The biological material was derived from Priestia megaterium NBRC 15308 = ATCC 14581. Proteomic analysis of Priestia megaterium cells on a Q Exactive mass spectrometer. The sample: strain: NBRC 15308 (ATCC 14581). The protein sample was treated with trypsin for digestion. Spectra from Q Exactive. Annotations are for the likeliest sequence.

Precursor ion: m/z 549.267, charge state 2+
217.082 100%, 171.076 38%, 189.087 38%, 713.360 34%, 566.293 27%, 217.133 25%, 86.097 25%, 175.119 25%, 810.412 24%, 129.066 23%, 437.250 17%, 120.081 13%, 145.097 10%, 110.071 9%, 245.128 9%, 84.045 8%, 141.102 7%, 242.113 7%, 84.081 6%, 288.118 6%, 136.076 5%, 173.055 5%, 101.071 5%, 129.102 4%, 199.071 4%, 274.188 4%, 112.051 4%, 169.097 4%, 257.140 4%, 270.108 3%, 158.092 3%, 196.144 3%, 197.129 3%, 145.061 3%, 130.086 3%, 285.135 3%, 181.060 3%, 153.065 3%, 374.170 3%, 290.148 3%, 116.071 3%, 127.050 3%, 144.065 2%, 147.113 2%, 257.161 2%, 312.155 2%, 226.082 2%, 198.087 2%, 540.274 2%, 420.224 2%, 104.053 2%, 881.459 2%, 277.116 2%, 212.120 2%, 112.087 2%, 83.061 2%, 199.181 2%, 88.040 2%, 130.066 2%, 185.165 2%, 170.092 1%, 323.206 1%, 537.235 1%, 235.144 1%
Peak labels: b2+ (217.08); a2+ (189.09); y5+ (713.36); y4+ (566.29); PF-CO internal (217.13); y1+ (175.12); y6+ (810.41); y3+ (437.25); imm F (120.08); PF internal (245.13); imm E-H2O (84.05); AP-CO internal (141.10); b3+ (288.12); imm Y (136.08); b2-H2O+ (199.07); y2+ (274.19); AP internal (169.10); b3-H2O+ (270.11); y1-NH3+ (158.09); PFE internal (374.17); y2-NH3+ (257.16); y3-NH3+ (420.22); y7+ (881.46); FE internal (277.12); imm R-NH3 (112.09); imm D (88.04); PFEY internal (537.24)
Sequence: TDAPFEYVR
Probability correct: 0.99
Molecular formula: C50H72N12O16
Bonds covered: 7 of 8
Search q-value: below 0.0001
Taxon: Priestia megaterium
Precursor neutral mass: 1096.519 Da
Order taken from the database: T1-D2